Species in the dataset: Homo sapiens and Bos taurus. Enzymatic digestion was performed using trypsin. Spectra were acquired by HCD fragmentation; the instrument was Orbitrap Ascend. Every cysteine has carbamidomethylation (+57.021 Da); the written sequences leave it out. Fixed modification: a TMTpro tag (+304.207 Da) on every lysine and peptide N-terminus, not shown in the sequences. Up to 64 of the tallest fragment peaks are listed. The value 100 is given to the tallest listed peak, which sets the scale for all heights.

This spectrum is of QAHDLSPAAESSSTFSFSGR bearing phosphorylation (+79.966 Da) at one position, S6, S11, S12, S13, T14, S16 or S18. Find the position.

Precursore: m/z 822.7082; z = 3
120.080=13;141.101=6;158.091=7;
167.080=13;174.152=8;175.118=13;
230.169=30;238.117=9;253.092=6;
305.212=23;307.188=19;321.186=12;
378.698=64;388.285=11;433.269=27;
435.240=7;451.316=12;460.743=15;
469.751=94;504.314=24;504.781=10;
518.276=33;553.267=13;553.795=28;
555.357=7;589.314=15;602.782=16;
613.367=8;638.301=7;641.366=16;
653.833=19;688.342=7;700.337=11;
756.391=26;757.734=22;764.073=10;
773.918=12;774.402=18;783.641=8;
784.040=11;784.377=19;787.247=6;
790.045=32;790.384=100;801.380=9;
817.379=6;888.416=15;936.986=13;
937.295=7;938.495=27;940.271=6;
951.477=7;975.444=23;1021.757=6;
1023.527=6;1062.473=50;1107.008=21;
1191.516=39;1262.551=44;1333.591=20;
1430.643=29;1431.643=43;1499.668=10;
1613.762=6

Site: S6. Peptide: QAHDLS(ph)PAAESSSTFSFSGR. The ions y10 at 1062.473, y11 at 1191.516 and y12 at 1262.551 fit S6 and not S11. Judged by y10 at 1062.473, y11 at 1191.516 and y12 at 1262.551, the fit is to S6 and not to S12. ion(s): y10 at 1062.473, y11 at 1191.516 and y12 at 1262.551 | fits: S6 | does not fit: S13.

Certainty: firm
Peak assignments: 120.080 immonium F, 158.091 y1-NH3, 175.118 y1, 253.092 internal HD, 305.212 intact tag, 321.186 b3 2+, 378.698 b4 2+, 433.269 b1, 435.240 b5 2+, 469.751 b6-H3PO4 2+, 518.276 b7-H3PO4 2+, 553.267 y5, 553.795 b8-H3PO4 2+, 589.314 b9-H3PO4 2+, 602.782 b8 2+, 613.367 a3, 638.301 b9 2+, 641.366 b3, 653.833 b10-H3PO4 2+, 700.337 y6, 756.391 b4, 784.377 b13-H3PO4 2+, 790.045 precursor-H3PO4 3+, 801.380 y7, 888.416 y8, 938.495 b6-H3PO4, 975.444 y9, 1062.473 y10, 1191.516 y11, 1262.551 y12, 1333.591 y13, 1430.643 y14, 1431.643 y14 13C, 1499.668 y15-H3PO4